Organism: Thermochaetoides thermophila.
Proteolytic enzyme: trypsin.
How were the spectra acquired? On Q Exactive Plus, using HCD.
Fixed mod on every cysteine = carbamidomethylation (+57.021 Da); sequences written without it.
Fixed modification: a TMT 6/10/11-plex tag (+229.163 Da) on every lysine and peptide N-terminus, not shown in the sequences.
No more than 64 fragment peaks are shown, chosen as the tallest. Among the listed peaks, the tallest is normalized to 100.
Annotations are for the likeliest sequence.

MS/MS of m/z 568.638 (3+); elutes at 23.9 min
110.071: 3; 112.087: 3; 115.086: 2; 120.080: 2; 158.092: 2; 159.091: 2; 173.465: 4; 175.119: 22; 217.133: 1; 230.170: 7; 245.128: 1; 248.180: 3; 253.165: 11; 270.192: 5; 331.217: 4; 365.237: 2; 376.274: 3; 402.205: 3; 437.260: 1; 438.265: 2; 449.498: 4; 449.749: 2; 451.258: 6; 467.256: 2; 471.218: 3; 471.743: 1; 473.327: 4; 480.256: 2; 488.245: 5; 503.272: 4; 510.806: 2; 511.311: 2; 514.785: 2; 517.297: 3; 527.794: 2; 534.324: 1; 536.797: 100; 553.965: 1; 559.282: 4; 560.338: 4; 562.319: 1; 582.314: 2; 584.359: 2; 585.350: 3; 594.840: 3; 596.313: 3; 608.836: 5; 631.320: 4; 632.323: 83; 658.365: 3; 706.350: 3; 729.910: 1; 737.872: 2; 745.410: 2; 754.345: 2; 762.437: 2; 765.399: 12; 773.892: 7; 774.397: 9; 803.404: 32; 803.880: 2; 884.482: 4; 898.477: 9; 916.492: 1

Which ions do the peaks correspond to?
175.119 [y1 +R] | 488.245 [y4 +PTD] | 559.282 [y5 +A] | 706.350 [y6 +F] | 803.404 [y7 +P] | 402.205 [y7^2] | 480.256 [y8^2 +R] | 536.797 [y9^2 +I] | 331.217 [b1 +T] | 517.297 [b2 +W] | 632.323 [b3 +D] | 745.410 [b4 +I] | 451.258 [b5^2 +R] | 608.836 [b8^2 +PFA] | 765.399 [b11^2 +PTD] | 158.092 [y1-NH3] | 471.218 [y4-NH3] | 471.743 [y8-NH3^2] | 527.794 [y9-H2O^2] | 884.482 [b5-NH3] | 217.133 [internal-PF-CO] | 245.128 [internal-PF] | 270.192 [internal-IR] | 112.087 [immonium R-NH3] | 120.080 [immonium F] | 159.091 [immonium W] | 230.170 [cleaved tag]

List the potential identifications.
  TWDIRPFAPTDR (prob. 99%)

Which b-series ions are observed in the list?
b1, b2, b3, b4, b5, b8 and b11.

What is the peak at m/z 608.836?
The annotation at m/z 608.836 is b8^2, which stands for the first 8 residues (TWDIRPFA), charge 2+.

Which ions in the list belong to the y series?
y1, y4, y5, y6, y7, y8 and y9.